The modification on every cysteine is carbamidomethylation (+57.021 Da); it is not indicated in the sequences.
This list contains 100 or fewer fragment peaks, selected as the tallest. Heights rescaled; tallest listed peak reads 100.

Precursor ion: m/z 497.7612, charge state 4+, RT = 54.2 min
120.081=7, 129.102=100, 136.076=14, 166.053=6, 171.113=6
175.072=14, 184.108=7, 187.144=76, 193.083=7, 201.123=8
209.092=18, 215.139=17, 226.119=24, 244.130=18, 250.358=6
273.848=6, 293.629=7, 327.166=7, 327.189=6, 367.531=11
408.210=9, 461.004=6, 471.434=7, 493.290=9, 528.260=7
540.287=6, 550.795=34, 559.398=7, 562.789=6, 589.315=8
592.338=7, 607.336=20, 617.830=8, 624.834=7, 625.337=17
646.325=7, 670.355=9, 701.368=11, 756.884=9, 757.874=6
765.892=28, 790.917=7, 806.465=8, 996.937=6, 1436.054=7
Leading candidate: DKTIEGMIHRTVAQKSSS
Estimated confidence: 90%
PTMs: none
Calculated mass: 1987.0157 Da
Mass error: +0.0 ppm
Explained intensity: 32%
Cleavages seen: 7 of 17
From protein: Titin homolog (LOC113500926, A0A7E5WB68)
Protein positions: 1177-1194
Peak assignments: y10++ (550.795), y14++ (765.892), b2-H2O (226.119), y11++ (607.336), b2 (244.130), y2-H2O (175.072), y10+++ (367.531), y13++ (701.368), y14-H2O++ (756.884), y4 (408.210), b14++ (790.917), b3-H2O (327.166), y2 (193.083)

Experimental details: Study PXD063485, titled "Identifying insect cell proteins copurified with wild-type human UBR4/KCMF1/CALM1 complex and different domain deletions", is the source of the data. Sample species: Trichoplusia ni. Conditions of this sample: strain: High Five cells; material: purified recombinant human UBR4/KCMF1/CALM1 complex with copurified insect proteins; extract: HisTrap affinity and size-exclusion purification. enzyme=Asp-N. Acquired on Orbitrap Exploris 480 with HCD.